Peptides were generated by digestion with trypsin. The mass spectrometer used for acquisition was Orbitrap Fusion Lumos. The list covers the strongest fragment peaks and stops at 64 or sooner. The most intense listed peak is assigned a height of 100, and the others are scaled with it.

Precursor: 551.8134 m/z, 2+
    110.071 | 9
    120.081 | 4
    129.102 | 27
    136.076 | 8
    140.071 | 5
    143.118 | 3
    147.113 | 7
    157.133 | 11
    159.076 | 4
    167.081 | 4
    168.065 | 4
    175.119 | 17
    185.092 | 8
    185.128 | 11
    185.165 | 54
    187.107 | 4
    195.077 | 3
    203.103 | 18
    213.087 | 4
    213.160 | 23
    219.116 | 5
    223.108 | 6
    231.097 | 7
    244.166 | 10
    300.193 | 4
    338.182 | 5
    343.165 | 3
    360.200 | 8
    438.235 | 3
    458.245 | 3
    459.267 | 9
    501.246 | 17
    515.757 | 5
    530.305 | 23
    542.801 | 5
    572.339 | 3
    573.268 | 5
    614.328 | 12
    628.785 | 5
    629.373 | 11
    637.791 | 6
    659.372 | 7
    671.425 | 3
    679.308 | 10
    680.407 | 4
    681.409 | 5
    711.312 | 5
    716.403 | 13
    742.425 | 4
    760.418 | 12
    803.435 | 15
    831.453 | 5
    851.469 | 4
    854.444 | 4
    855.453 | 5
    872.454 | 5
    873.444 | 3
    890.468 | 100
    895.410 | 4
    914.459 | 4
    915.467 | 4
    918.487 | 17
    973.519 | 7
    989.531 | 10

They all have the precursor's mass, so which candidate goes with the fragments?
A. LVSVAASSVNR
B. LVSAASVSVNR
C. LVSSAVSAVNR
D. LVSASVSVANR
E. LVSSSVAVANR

Answer: E

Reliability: secure, 99%
Peak identities: 175.119: y1 | 185.165: a2 | 187.107: int VS | 213.160: b2 | 300.193: b3 | 360.200: y3 | 459.267: y4 | 530.305: y5 | 629.373: y6 | 716.403: y7 | 803.435: y8 | 872.454: y9-H2O | 873.444: y9-NH3 | 890.468: y9 | 989.531: y10